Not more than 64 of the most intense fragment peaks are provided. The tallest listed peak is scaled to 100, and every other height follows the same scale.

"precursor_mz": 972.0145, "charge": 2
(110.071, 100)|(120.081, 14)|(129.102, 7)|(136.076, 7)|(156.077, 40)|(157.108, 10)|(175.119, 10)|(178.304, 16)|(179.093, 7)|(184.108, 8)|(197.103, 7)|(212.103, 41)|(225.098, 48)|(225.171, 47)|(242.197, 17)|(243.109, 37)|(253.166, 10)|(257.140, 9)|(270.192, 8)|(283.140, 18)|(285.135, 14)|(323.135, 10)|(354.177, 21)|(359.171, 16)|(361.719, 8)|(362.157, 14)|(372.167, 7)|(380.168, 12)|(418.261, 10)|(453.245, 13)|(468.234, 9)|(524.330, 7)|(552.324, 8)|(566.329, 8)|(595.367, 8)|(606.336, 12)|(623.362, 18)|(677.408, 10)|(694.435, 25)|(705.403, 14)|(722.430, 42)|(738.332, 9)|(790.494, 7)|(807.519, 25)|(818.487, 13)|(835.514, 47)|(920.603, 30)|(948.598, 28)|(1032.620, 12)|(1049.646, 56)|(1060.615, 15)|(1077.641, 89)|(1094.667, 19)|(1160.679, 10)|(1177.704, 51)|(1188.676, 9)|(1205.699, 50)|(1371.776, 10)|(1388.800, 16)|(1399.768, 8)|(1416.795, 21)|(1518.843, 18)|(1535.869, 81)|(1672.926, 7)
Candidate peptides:
1. RIPNAAVLLEQPNFHSH - 99%
Modifications: none
Error: -1.5 ppm
Explained intensity: 77%
Backbone bonds with an ion: 12 of 16
Observed mass: 1942.014 Da
Order not fixed by the main ion series: R1-I2, P3-A5, P12-N13
Assigned peaks: immonium H = 110.071, immonium F = 120.081, y1 = 156.077, int PN-CO = 184.108, int PN = 212.103, y2-H2O = 225.098, a2 = 242.197, y2 = 243.109, b2-NH3 = 253.166, int FH-CO = 257.140, b2 = 270.192, int PNA = 283.140, int FH = 285.135, int PNAA = 354.177, int PNF = 359.171, y3-H2O = 362.157, int FHS = 372.167, y3 = 380.168, b8++ = 418.261, int PNAAV = 453.245, a5 = 524.330, b5 = 552.324, int PNAAVL = 566.329, a6 = 595.367, b6-NH3 = 606.336, b6 = 623.362, a7 = 694.435, b7-NH3 = 705.403, b7 = 722.430, y6 = 738.332, a8 = 807.519, b8-NH3 = 818.487, b8 = 835.514, a9 = 920.603, b9 = 948.598, a10 = 1049.646, b10-NH3 = 1060.615, b10 = 1077.641, a11 = 1177.704, b11-NH3 = 1188.676, b11 = 1205.699, a13 = 1388.800, b13-NH3 = 1399.768, b13 = 1416.795

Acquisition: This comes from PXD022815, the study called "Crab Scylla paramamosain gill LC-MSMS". The sample derives from Scylla paramamosain. The peptides result from digestion with trypsin. Note that the data were acquired on Orbitrap Fusion Lumos with HCD fragmentation.